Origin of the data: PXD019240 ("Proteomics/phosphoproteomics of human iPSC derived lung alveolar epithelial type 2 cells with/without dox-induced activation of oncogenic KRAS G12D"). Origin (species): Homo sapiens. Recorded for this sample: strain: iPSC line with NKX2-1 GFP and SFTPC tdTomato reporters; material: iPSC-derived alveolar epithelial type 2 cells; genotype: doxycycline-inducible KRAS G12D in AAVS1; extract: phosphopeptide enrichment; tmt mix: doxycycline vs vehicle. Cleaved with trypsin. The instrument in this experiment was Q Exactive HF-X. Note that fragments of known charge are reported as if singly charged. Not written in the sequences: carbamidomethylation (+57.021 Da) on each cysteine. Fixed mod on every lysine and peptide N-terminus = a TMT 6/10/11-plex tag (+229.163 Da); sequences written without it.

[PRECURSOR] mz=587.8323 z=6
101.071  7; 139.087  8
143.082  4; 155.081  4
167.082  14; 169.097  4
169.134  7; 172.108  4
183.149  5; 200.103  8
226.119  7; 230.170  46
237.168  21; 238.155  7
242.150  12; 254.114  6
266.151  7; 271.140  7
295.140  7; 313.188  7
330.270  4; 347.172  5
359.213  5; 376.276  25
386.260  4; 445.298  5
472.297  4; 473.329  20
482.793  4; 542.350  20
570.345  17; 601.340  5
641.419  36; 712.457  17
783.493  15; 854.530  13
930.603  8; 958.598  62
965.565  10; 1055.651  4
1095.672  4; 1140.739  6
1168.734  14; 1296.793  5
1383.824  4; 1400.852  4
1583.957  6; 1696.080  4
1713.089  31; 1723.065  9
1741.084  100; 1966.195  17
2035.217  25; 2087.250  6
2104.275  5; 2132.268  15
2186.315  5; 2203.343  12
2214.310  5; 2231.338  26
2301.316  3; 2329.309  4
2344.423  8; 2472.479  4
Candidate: ELEKPIQSKPQS[+79.9663]PVIQAAAVS[+79.9663]PK (very high, 99%)
PTMs: phosphorylation on S12 and phosphorylation on S21 | Theoretical neutral mass: 3520.9483 Da | Intensity explained: 80% | Backbone bonds with an ion: 13 of 22 | Residues the ladder does not order: P10-Q11, S12-V14, I15-S21
Fragment matches:
- 101.071: immonium Q
- 143.082: int(AA)
- 172.108: int(QA-CO)
- 200.103: int(QA)
- 226.119: int(PQ)
- 230.170: intact tag
- 237.168: y2++
- 242.150: int(IQ)
- 271.140: int(QAA)
- 313.188: int(IQA)
- 359.213: b1
- 376.276: y1
- 445.298: int(SK)
- 472.297: b2
- 473.329: y2
- 542.350: y3-H3PO4
- 601.340: b3
- 641.419: y4-H3PO4
- 712.457: y5-H3PO4
- 783.493: y6-H3PO4
- 854.530: y7-H3PO4
- 930.603: a4
- 958.598: b4
- 1055.651: b5
- 1095.672: y9-H3PO4
- 1140.739: a6
- 1168.734: b6
- 1296.793: b7
- 1383.824: b8
- 1713.089: a9
- 1723.065: b9-H2O
- 1741.084: b9
- 1966.195: b11
- 2035.217: b12-H3PO4
- 2132.268: b13-H3PO4
- 2231.338: b14-H3PO4
- 2301.316: a14
- 2329.309: b14
- 2344.423: b15-H3PO4
- 2472.479: b16-H3PO4